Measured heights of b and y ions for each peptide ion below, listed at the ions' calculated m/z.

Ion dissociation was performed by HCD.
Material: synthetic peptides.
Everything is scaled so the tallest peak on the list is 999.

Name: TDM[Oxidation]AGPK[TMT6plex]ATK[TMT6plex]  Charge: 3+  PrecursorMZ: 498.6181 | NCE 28
mz:696.900 int:20 [y9^2]
mz:639.386 int:200 [y8^2]
mz:565.869 int:729 [y7^2]
mz:548.361 int:140 [y3]
mz:530.350 int:999 [y6^2]
mz:509.265 int:50 [b8^2]
mz:501.839 int:859 [y5^2]
mz:492.176 int:70 [b5]
mz:473.747 int:50 [b7^2]
mz:453.313 int:30 [y4^2]
mz:435.154 int:90 [b4]
mz:376.276 int:60 [y1]
mz:364.117 int:160 [b3]
mz:217.082 int:60 [b2]

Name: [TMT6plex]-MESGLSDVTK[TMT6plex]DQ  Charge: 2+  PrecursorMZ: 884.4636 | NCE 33
mz:1407.716 int:100 [y11]
mz:1278.674 int:130 [y10]
mz:1191.642 int:90 [y9]
mz:1149.566 int:60 [b9]
mz:1134.620 int:40 [y8]
mz:1048.518 int:110 [b8]
mz:1021.536 int:140 [y7]
mz:949.450 int:410 [b7]
mz:934.504 int:70 [y6]
mz:834.423 int:60 [b6]
mz:819.477 int:290 [y5]
mz:811.429 int:999 [b11^2]
mz:753.916 int:190 [b10^2]
mz:747.391 int:130 [b5]
mz:720.409 int:160 [y4]
mz:634.307 int:130 [b4]
mz:619.361 int:110 [y3]
mz:577.285 int:100 [b3]
mz:490.253 int:280 [b2]
mz:361.211 int:200 [b1]

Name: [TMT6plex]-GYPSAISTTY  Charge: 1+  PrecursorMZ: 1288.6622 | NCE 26
mz:1107.588 int:460 [b9]
mz:1006.541 int:390 [b8]
mz:1002.478 int:80 [y9]
mz:905.493 int:410 [b7]
mz:839.415 int:330 [y8]
mz:818.461 int:999 [b6]
mz:705.377 int:599 [b5]
mz:634.340 int:170 [b4]
mz:547.308 int:40 [b3]
mz:450.255 int:509 [b2]
mz:287.192 int:50 [b1]

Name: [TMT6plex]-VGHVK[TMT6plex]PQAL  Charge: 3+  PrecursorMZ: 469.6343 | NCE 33
mz:785.508 int:50 [y5]
mz:638.401 int:20 [b8^2]
mz:622.387 int:40 [b4]
mz:602.882 int:40 [b7^2]
mz:523.319 int:160 [b3]
mz:490.326 int:999 [b5^2]
mz:428.250 int:160 [y4]
mz:393.258 int:70 [y5^2]
mz:386.260 int:80 [b2]
mz:331.198 int:10 [y3]
mz:329.239 int:20 [b1]
mz:311.697 int:30 [b4^2]
mz:262.163 int:110 [b3^2]
mz:203.139 int:20 [y2]
mz:132.102 int:20 [y1]

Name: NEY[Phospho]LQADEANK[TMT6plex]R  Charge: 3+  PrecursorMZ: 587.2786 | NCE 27
mz:823.393 int:70 [y11^2]
mz:758.872 int:999 [y10^2]
mz:637.357 int:519 [y9^2]
mz:600.207 int:40 [b4]
mz:580.815 int:669 [y8^2]
mz:516.785 int:609 [y7^2]
mz:487.122 int:180 [b3]
mz:481.267 int:220 [y6^2]
mz:423.753 int:170 [y5^2]
mz:359.232 int:70 [y4^2]
mz:244.093 int:220 [b2]
mz:175.119 int:50 [y1]

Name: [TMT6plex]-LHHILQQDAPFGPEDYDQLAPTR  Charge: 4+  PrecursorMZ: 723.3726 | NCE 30
mz:1586.864 int:10 [b12]
mz:1529.843 int:20 [b11]
mz:1361.633 int:40 [y12]
mz:1304.612 int:60 [y11]
mz:1285.721 int:210 [b9]
mz:1214.684 int:110 [b8]
mz:1207.559 int:60 [y10]
mz:1167.571 int:40 [b18^2]
mz:1103.542 int:70 [b17^2]
mz:1099.657 int:40 [b7]
mz:1078.516 int:160 [y9]
mz:1046.028 int:20 [b16^2]
mz:971.599 int:90 [b6]
mz:964.497 int:210 [b15^2]
mz:963.489 int:150 [y8]
mz:906.983 int:50 [b14^2]
mz:843.540 int:130 [b5]
mz:800.426 int:290 [y7]
mz:793.936 int:290 [b12^2]
mz:765.425 int:260 [b11^2]
mz:730.456 int:170 [b4]
mz:691.891 int:190 [b10^2]
mz:685.399 int:240 [y6]
mz:652.810 int:60 [y11^2]
mz:643.364 int:999 [b9^2]
mz:617.372 int:130 [b3]
mz:607.846 int:699 [b8^2]
mz:557.341 int:280 [y5]
mz:550.332 int:120 [b7^2]
mz:486.303 int:150 [b6^2]
mz:480.313 int:90 [b2]
mz:444.257 int:559 [y4]
mz:422.274 int:70 [b5^2]
mz:405.566 int:30 [b8^3]
mz:373.219 int:549 [y3]
mz:365.732 int:90 [b4^2]
mz:343.254 int:30 [b1]
mz:309.190 int:80 [b3^2]
mz:276.167 int:30 [y2]
mz:187.113 int:10 [y3^2]
mz:175.119 int:100 [y1]

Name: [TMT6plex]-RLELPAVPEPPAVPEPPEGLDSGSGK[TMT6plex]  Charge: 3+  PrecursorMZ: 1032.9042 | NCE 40
mz:1825.042 int:20 [b15]
mz:1598.947 int:40 [b13]
mz:1498.759 int:150 [y13]
mz:1401.706 int:20 [y12]
mz:1331.788 int:10 [b10]
mz:1272.663 int:649 [y11]
mz:1234.736 int:649 [b9]
mz:1175.611 int:340 [y10]
mz:1105.693 int:30 [b8]
mz:1078.558 int:130 [y9]
mz:1008.640 int:519 [b7]
mz:949.515 int:350 [y8]
mz:931.989 int:30 [y17^2]
mz:909.572 int:320 [b6]
mz:838.535 int:20 [b5]
mz:799.977 int:10 [b13^2]
mz:779.410 int:350 [y6]
mz:750.443 int:70 [b12^2]
mz:741.482 int:120 [b4]
mz:714.924 int:30 [b11^2]
mz:666.398 int:160 [b10^2]
mz:664.383 int:639 [y5]
mz:636.835 int:999 [y11^2]
mz:628.398 int:200 [b3]
mz:617.871 int:230 [b9^2]
mz:588.309 int:210 [y10^2]
mz:577.351 int:220 [y4]
mz:553.350 int:70 [b8^2]
mz:520.329 int:130 [y3]
mz:504.824 int:260 [b7^2]
mz:499.355 int:20 [b2]
mz:455.290 int:180 [b6^2]
mz:433.297 int:150 [y2]
mz:419.771 int:80 [b5^2]
mz:386.271 int:60 [b1]
mz:376.276 int:120 [y1]
mz:371.245 int:10 [b4^2]
mz:314.703 int:20 [b3^2]

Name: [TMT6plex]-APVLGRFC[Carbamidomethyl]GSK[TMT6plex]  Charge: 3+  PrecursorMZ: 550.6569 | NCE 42
mz:827.428 int:220 [y5]
mz:680.360 int:340 [y4]
mz:675.382 int:689 [y10^2]
mz:667.434 int:80 [b5]
mz:626.855 int:50 [y9^2]
mz:610.413 int:190 [b4]
mz:577.321 int:90 [y8^2]
mz:520.779 int:60 [y7^2]
mz:520.329 int:559 [y3]
mz:497.328 int:609 [b3]
mz:492.268 int:40 [y6^2]
mz:463.308 int:180 [y2]
mz:412.271 int:140 [b6^2]
mz:398.260 int:130 [b2]
mz:376.276 int:360 [y1]
mz:340.684 int:20 [y4^2]
mz:301.207 int:999 [b1]

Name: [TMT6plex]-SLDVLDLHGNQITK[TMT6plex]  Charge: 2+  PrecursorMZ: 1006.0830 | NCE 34
mz:1581.880 int:50 [y12]
mz:1534.843 int:50 [b12]
mz:1466.853 int:180 [y11]
mz:1421.759 int:70 [b11]
mz:1367.784 int:140 [y10]
mz:1293.700 int:70 [b10]
mz:1254.700 int:170 [y9]
mz:1179.657 int:40 [b9]
mz:1139.673 int:460 [y8]
mz:1122.636 int:250 [b8]
mz:1026.589 int:400 [y7]
mz:985.577 int:440 [b7]
mz:889.530 int:639 [y6]
mz:872.493 int:999 [b6]
mz:847.986 int:40 [y13^2]
mz:832.509 int:130 [y5]
mz:791.444 int:30 [y12^2]
mz:767.925 int:30 [b12^2]
mz:757.466 int:210 [b5]
mz:733.930 int:70 [y11^2]
mz:718.466 int:90 [y4]
mz:711.383 int:80 [b11^2]
mz:644.382 int:340 [b4]
mz:590.407 int:120 [y3]
mz:545.313 int:829 [b3]
mz:513.798 int:50 [y7^2]
mz:477.323 int:360 [y2]
mz:430.286 int:120 [b2]
mz:376.276 int:280 [y1]
mz:317.202 int:160 [b1]

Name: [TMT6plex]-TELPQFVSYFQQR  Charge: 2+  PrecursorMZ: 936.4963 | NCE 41
mz:1541.775 int:20 [y12]
mz:1412.732 int:60 [y11]
mz:1299.648 int:230 [y10]
mz:1202.595 int:30 [y9]
mz:1131.625 int:30 [b8]
mz:1074.537 int:70 [y8]
mz:1044.593 int:30 [b7]
mz:945.524 int:100 [b6]
mz:927.468 int:60 [y7]
mz:828.400 int:90 [y6]
mz:798.456 int:250 [b5]
mz:741.368 int:50 [y5]
mz:670.397 int:30 [b4]
mz:578.305 int:60 [y4]
mz:573.345 int:440 [b3]
mz:460.260 int:999 [b2]
mz:431.236 int:40 [y3]
mz:331.218 int:320 [b1]
mz:303.178 int:60 [y2]
mz:175.119 int:230 [y1]

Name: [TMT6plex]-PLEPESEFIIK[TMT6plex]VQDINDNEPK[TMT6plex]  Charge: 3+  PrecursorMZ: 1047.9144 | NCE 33
mz:1335.207 int:71 [b19^2]
mz:1287.197 int:214 [y18^2]
mz:1271.672 int:71 [b9]
mz:1213.665 int:143 [b17^2]
mz:1099.130 int:71 [b15^2]
mz:1058.568 int:214 [y7]
mz:1042.588 int:999 [b14^2]
mz:1011.520 int:71 [b7]
mz:985.074 int:143 [b13^2]
mz:945.484 int:143 [y6]
mz:921.045 int:214 [b12^2]
mz:879.494 int:71 [y11^2]
mz:871.511 int:285 [b11^2]
mz:716.414 int:357 [y4]
mz:569.350 int:642 [b3]
mz:473.328 int:714 [y2]
mz:440.307 int:143 [b2]

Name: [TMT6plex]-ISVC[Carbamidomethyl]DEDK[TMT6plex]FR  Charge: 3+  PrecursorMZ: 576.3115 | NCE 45
mz:1384.673 int:70 [y9]
mz:1297.641 int:30 [y8]
mz:1198.572 int:120 [y7]
mz:1048.482 int:160 [b7]
mz:1038.542 int:40 [y6]
mz:933.455 int:60 [b6]
mz:923.515 int:100 [y5]
mz:804.412 int:340 [b5]
mz:794.472 int:40 [y4]
mz:692.840 int:90 [y9^2]
mz:689.385 int:130 [b4]
mz:679.445 int:140 [y3]
mz:649.324 int:30 [y8^2]
mz:599.790 int:40 [y7^2]
mz:529.355 int:320 [b3]
mz:462.261 int:240 [y5^2]
mz:430.286 int:999 [b2]
mz:397.740 int:80 [y4^2]
mz:343.254 int:500 [b1]
mz:340.226 int:490 [y3^2]
mz:322.187 int:170 [y2]
mz:175.119 int:989 [y1]